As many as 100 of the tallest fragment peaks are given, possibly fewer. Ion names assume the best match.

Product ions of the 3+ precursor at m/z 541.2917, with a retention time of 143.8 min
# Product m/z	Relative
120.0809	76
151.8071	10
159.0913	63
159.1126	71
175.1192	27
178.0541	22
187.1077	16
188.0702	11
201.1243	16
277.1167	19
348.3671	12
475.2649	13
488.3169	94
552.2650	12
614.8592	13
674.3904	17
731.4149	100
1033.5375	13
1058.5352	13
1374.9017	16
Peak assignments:
m/z 175.1192: y1+
m/z 488.3169: y4+
m/z 674.3904: y5+
m/z 731.4149: y6+
m/z 187.1077: b2+
m/z 159.1126: a2+
m/z 201.1243: internal-SL
m/z 277.1167: internal-FE
m/z 120.0809: imm(F)
m/z 159.0913: imm(W)
Suggested sequence: SVFESLDIGWSLLR 0.90
PTMs: none | Theoretical neutral mass: 1620.8512 Da | Precursor mass error: +1.3 ppm | Intensity explained: 79% | Bond coverage: 5 of 13 | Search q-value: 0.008 | Protein: Vacuolar proton pump subunit B (NEMVEDRAFT_v1g99968, A7S0L1) | Location: 453-466 | Species: Nematostella vectensis | Observed mass: 1620.853 Da | Order not fixed by the main ion series: S1-V2, F3-I8, S11-L13

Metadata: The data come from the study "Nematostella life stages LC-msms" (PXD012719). Biological source: Nematostella vectensis. Digest: trypsin. How were the spectra acquired? On Q Exactive, using HCD.